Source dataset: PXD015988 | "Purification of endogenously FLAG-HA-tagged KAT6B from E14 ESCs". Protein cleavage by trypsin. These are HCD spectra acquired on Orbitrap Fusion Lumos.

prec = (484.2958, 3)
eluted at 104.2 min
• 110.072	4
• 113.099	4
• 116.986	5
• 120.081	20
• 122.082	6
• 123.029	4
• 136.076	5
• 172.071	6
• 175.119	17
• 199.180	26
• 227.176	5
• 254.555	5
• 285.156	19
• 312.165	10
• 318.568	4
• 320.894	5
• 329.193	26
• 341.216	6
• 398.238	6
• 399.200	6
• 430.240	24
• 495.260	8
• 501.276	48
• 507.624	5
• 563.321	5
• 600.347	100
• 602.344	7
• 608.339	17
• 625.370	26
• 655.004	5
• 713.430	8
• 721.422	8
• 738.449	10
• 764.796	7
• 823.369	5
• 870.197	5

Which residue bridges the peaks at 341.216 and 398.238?
Difference 57.022, in line with glycine (G) (residue mass 57.021).

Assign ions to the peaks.
175.119: y(1), 329.193: y(3), 430.240: y(4), 501.276: y(5), 600.347: y(6), 713.430: y(7), 227.176: b(2), 341.216: b(3), 398.238: b(4), 625.370: b(6), 738.449: b(7), 312.165: y(3)-NH3, 608.339: b(6)-NH3, 721.422: b(7)-NH3, 199.180: a(2), 172.071: internal NG, 285.156: internal LNG, 399.200: internal NGIN

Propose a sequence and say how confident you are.
LLNGINIIVATPGR (prob. 0.99)

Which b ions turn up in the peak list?
b2, b3, b4, b6 and b7.

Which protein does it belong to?
ATP-dependent RNA helicase DDX18 (Ddx18, Q8K363), residues 288 to 301.